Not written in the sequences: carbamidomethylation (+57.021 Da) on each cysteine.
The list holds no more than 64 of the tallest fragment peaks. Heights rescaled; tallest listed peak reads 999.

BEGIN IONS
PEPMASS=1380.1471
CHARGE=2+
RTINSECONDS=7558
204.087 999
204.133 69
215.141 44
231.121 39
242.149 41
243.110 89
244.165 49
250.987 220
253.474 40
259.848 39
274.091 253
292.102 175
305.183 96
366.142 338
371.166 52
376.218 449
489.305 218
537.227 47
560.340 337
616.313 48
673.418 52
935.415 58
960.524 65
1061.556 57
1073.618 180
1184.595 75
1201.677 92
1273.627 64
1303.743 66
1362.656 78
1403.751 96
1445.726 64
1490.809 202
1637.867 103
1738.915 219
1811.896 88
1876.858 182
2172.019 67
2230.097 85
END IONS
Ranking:
  NQGACGSCWTFSTTGALESAIAIATGK (99%)
Modifications: only the fixed ones; Molecular formula: C116H183N33O41S2; Theoretical neutral mass: 2758.2691 Da; Intensity explained: 43%; Cleavages seen: 15 of 26; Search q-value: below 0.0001; Precursor neutral mass: 2758.280 Da; Order not fixed by the main ion series: N1-Q2, G3-A4, C5-W9, G15-A16, E18-A20, G26-K27
Identified fragments:
- 376.22: y4
- 560.34: y6
- 1738.92: y18
- 489.31: y5
- 1490.81: y16
- 1073.62: y11
- 1637.87: y17
- 305.18: y3
- 1403.75: y15
- 1201.68: y13
- 243.11: b2
- 204.13: y2
- 960.52: y10
- 673.42: y7
- 371.17: b4
- 242.15: internal GAL

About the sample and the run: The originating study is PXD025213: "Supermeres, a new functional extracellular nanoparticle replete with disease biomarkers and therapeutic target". Sample species: Homo sapiens. The protease here was trypsin. Fragmentation by HCD; spectra measured on Q Exactive Plus.